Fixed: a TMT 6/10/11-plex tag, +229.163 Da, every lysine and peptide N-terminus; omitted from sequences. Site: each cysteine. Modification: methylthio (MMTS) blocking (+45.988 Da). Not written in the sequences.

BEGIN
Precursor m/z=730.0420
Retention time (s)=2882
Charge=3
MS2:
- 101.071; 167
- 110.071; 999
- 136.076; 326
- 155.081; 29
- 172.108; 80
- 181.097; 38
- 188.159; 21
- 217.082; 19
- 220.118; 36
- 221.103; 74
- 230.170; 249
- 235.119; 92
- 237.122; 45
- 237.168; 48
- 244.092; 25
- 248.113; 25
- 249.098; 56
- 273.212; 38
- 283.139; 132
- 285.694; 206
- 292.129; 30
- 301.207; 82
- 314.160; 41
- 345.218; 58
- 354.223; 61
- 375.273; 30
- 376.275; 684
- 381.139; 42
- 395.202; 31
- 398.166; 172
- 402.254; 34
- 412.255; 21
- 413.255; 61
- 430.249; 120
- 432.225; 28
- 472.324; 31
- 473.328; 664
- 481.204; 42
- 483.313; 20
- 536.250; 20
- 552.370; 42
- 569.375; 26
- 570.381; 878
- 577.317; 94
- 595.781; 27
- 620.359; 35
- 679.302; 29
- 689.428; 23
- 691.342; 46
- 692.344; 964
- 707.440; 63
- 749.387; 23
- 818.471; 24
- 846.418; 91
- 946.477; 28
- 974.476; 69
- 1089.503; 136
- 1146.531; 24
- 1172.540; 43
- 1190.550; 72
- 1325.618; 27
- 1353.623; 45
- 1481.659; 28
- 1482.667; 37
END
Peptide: AEFDPGQDTYQHPPK
Confidence: 99%
Close rivals: none
Formula: C93[13C]8H148N22[15N]2O30 | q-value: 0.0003 | Source protein: Aconitate hydratase, mitochondrial (ACO2, G1TUX2) | Position in protein: 553-567
Fragment annotation: 101.071 = immonium Q, 110.071 = immonium H, 136.076 = immonium Y, 155.081 = internal-PG, 217.082 = internal-DT, 230.170 = tag ion, 235.119 = internal-HP, 237.168 = y2^2+, 244.092 = internal-QD, 273.212 = a1, 283.139 = internal-PGQ, 285.694 = y3^2+, 292.129 = internal-YQ, 301.207 = b1, 354.223 = y4^2+, 376.275 = y1, 398.166 = internal-DPGQ, 402.254 = a2, 430.249 = b2, 473.328 = y2, 552.370 = y3-H2O, 570.381 = y3, 577.317 = b3, 689.428 = y4-H2O, 692.344 = b4, 707.440 = y4, 818.471 = y5-NH3, 846.418 = b6, 946.477 = a7, 974.476 = b7, 1089.503 = b8, 1172.540 = b9-H2O, 1190.550 = b9, 1325.618 = a10, 1353.623 = b10, 1481.659 = b11, 1482.667 = b11 isotope

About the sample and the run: Source organism: Oryctolagus cuniculus. LV myocardium lysed in SDC/urea, TCEP/MMTS, acetone precipitation, Lys-C/trypsin digestion, TMT 10-plex labelling and pooling, high-pH reversed-phase fractionation, microflow (HALO C18, 1 mm) or nanoflow LC on Q Exactive Plus, positive mode MS2. Recorded for this sample: strain: New Zealand White; material: left ventricular myocardium; tmt channels: daunorubicin-treated and saline control, 3 animals each. Proteolysis was carried out with trypsin. The fragmentation method was HCD.